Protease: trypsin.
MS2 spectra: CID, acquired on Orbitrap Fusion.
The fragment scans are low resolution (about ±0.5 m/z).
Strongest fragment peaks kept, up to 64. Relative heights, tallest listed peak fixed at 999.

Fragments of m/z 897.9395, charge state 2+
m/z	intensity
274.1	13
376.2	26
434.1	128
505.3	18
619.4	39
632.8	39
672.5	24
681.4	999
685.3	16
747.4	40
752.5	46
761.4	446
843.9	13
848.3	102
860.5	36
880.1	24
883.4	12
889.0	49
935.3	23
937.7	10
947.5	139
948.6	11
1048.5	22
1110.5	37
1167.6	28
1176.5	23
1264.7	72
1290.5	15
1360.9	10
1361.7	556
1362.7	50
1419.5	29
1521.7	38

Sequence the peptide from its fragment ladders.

The neutral mass is 1793.864 Da for the 2+ precursor at m/z 897.9395.

y series, read from the C-terminus, starting from water plus a proton (19.018):
y1 376.2: +357.2 = K(+229.16)
y2 505.3: +129.1 = E
y3 619.4: +114.1 = N
y4 747.4: +128.0 = Q
y5 860.5: +113.1 = L/I
y6 947.5: +87.0 = S
y7 1110.5: +163.0 = Y
y8 1167.6: +57.1 = G
y9 1264.7: +97.1 = P
y10 1361.7: +97.0 = P
y11 1521.7: +160.0 = C(+57.02)
From the last y ion to the whole peptide (MH+): 273.2 = a gap that may be C(+57.02) + L/I, or S + W (this step gives no order)

b ladder, read from the N-terminal end, beginning with a proton (1.007):
b2 274.1: +273.1 = a gap that may be C(+57.02) + L/I, or S + W (this step gives no order)
b3 434.1: +160.0 = C(+57.02)
b(n) 685.3: +251.2 = a gap that may be H + N (this step gives no order)
b(n) 848.3: +163.0 = Y
b(n) 935.3: +87.0 = S
b(n) 1048.5: +113.2 = L/I
b(n) 1176.5: +128.0 = Q
b(n) 1290.5: +114.0 = N
b(n) 1419.5: +129.0 = E
The whole peptide (MH+ - H2O) lies 357.4 above the last b ion, matching K(+229.16)

Sequence with mass gaps: [273.1 Da]C(cam)PPGYSLQNEK(tmt). Read L as L or I.

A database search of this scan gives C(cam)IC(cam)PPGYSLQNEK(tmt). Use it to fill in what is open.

Gap 273.1 -> C(cam)I (273.115)
The whole peptide comes to 1793.864 Da, against 1793.864 measured.

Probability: 0.99
Identified fragments: b2 = 274.1 | y1 = 376.2 | b3 = 434.1 | y2 = 505.3 | y3 = 619.4 | y9^2 = 632.8 | y10-H2O^2 = 672.5 | y10^2 = 681.4 | b6 = 685.3 | y4 = 747.4 | y11-H2O^2 = 752.5 | y11^2 = 761.4 | b7 = 848.3 | y5 = 860.5 | precursor-H2O^2 = 889.0 | b8 = 935.3 | y6 = 947.5 | y6 iso1 = 948.6 | b9 = 1048.5 | y7 = 1110.5 | y8 = 1167.6 | b10 = 1176.5 | y9 = 1264.7 | b11 = 1290.5 | y10 = 1361.7 | y10 iso1 = 1362.7 | b12 = 1419.5 | y11 = 1521.7